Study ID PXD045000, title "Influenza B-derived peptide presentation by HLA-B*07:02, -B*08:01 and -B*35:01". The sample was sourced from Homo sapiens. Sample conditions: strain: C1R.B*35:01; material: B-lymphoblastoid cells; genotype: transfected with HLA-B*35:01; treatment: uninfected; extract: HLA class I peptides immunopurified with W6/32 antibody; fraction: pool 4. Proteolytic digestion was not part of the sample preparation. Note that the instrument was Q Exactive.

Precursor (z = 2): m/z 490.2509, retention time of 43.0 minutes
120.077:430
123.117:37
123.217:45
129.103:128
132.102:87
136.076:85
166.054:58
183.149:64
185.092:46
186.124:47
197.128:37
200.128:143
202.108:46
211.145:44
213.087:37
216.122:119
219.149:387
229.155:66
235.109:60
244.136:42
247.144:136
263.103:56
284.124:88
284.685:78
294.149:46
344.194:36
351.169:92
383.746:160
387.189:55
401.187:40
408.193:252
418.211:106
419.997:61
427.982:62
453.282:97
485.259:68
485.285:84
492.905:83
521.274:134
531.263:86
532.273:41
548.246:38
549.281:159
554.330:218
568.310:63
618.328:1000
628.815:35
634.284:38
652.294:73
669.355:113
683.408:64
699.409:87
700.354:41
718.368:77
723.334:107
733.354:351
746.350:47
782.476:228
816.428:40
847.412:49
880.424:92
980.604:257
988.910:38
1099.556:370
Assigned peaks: {"166.05": "y1+", "294.15": "y2+", "351.17": "y3+", "408.19": "y4+", "521.27": "y5+", "618.33": "y6+", "733.35": "y7+", "880.42": "y8+", "247.14": "b2+", "344.19": "y4-CH4SO+", "554.33": "y6-CH4SO+", "669.36": "y7-CH4SO+", "816.43": "y8-CH4SO+", "219.15": "a2+", "453.28": "PLGGK internal"}
ID: VFDPLGGKM[Oxidation]
Confidence: very strong
Elemental formula: C44H70N10O13S | Precursor error: +2.8 ppm | Matched intensity: 41% | Cleavages seen: 8 of 8 | Protein's organism: Homo sapiens | Stretches of unproven order: none